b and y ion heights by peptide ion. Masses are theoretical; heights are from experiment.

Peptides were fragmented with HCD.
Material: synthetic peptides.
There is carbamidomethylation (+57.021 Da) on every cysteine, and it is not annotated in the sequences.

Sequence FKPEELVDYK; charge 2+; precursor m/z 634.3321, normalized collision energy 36
147.113 300 y(1)
276.171 370 b(2)
310.176 999 y(2)
425.203 380 y(3)
496.750 240 y(8) 2+
524.271 260 y(4)
560.798 50 y(9) 2+
637.356 170 y(5)
766.398 210 y(6)
895.441 170 y(7)
958.488 30 b(8)
992.494 919 y(8)

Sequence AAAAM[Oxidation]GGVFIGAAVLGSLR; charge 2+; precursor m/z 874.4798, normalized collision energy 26
143.081 20 b(2)
175.119 50 y(1)
214.119 90 b(3)
285.156 120 b(4)
288.203 30 y(2)
375.235 40 y(3)
432.191 230 b(5)
432.257 230 y(4)
489.213 60 b(6)
545.341 210 y(5)
546.234 90 b(7)
644.409 120 y(6)
645.302 330 b(8)
715.446 150 y(7)
732.406 100 y(15) 2+
767.924 130 y(16) 2+
786.483 120 y(8)
792.371 210 b(9)
803.443 80 y(17) 2+
838.961 10 y(18) 2+
843.505 999 y(9)
905.455 260 b(10)
956.589 410 y(10)
962.476 50 b(11)
1033.514 60 b(12)
1103.657 769 y(11)
1202.726 120 y(12)
1259.747 130 y(13)
1316.769 390 y(14)
1463.804 100 y(15)
1534.841 10 y(16)

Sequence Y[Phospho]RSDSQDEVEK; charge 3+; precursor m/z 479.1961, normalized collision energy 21
147.113 140 y(1)
276.155 90 y(2)
301.602 140 b(4) 2+
310.150 40 y(5) 2+
345.118 290 b(5) 2+
374.180 120 y(6) 2+
375.224 140 y(3)
400.138 360 b(2)
409.147 110 b(6) 2+
417.696 80 y(7) 2+
466.661 160 b(7) 2+
487.170 30 b(3)
504.266 230 y(4)
531.182 80 b(8) 2+
602.197 360 b(4)
619.293 999 y(5)
645.238 40 b(10) 2+
689.229 270 b(5)
747.352 150 y(6)
817.288 40 b(6)
1061.357 30 b(8)

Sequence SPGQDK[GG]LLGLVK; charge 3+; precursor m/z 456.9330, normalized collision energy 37
147.113 669 y(1)
185.092 240 b(2)
242.114 100 b(3)
246.181 629 y(2)
265.189 30 y(5) 2+
359.265 110 y(3)
370.172 110 b(4)
416.287 999 y(4)
485.199 180 b(5)
529.371 849 y(5)
642.455 340 y(6)
727.337 90 b(6)
840.421 70 b(7)
999.620 40 y(8)

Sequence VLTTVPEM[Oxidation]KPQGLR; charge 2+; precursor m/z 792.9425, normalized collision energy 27
175.119 10 y(1)
213.160 70 b(2)
314.207 30 b(3)
415.255 90 b(4)
514.324 70 b(5)
536.284 290 y(9) 2+
570.336 70 y(5)
585.819 60 y(10) 2+
636.342 50 y(11) 2+
686.866 180 y(12) 2+
698.431 20 y(6)
743.408 30 y(13) 2+
845.466 20 y(7)
974.509 20 y(8)
1071.562 999 y(9)
1170.630 50 y(10)
1271.678 30 y(11)
1372.725 50 y(12)

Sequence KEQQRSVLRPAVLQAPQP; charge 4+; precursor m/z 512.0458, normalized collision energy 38
116.071 999 y(1)
341.182 20 y(3)
386.203 20 b(3)
464.941 120 b(12) 3+
502.635 330 b(13) 3+
545.321 300 b(14) 3+
553.993 20 y(15) 3+
563.328 60 b(9) 2+
569.000 40 b(15) 3+
647.373 50 b(11) 2+
688.406 160 y(13) 2+
696.907 430 b(12) 2+
753.449 889 b(13) 2+
817.478 769 b(14) 2+
830.486 100 y(15) 2+
852.997 290 b(15) 2+

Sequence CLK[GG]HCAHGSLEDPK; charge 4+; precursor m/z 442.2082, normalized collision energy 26
147.113 70 y(1)
244.166 999 y(2)
274.122 10 b(2)
327.163 10 b(4) 2+
341.153 10 b(7) 3+
360.160 10 b(8) 3+
389.171 30 b(9) 3+
426.866 20 b(10) 3+
441.719 10 y(8) 2+
469.880 100 b(11) 3+
488.235 20 y(4)
498.237 10 y(12) 3+
508.222 290 b(12) 3+
511.226 40 b(7) 2+
516.260 10 b(3)
539.737 20 b(8) 2+
557.253 10 y(10) 2+
583.253 170 b(9) 2+
601.319 10 y(5)
625.783 90 y(11) 2+
639.795 250 b(10) 2+
704.316 260 b(11) 2+
761.830 10 b(12) 2+

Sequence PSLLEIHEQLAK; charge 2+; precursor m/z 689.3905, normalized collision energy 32
147.113 639 y(1)
185.092 709 b(2)
218.150 340 y(2)
298.176 999 b(3)
331.234 150 y(3)
411.260 270 b(4)
459.293 230 y(4)
484.264 150 y(8) 2+
524.277 400 b(9) 2+
540.303 440 b(5)
540.806 180 y(9) 2+
580.819 150 b(10) 2+
588.335 370 y(5)
597.348 440 y(10) 2+
640.864 360 y(11) 2+
653.387 140 b(6)
725.394 839 y(6)
790.446 140 b(7)
838.478 689 y(7)
919.488 160 b(8)
967.521 899 y(8)
1047.547 280 b(9)
1080.605 739 y(9)
1160.631 170 b(10)
1193.689 220 y(10)
1231.668 130 b(11)
1280.721 320 y(11)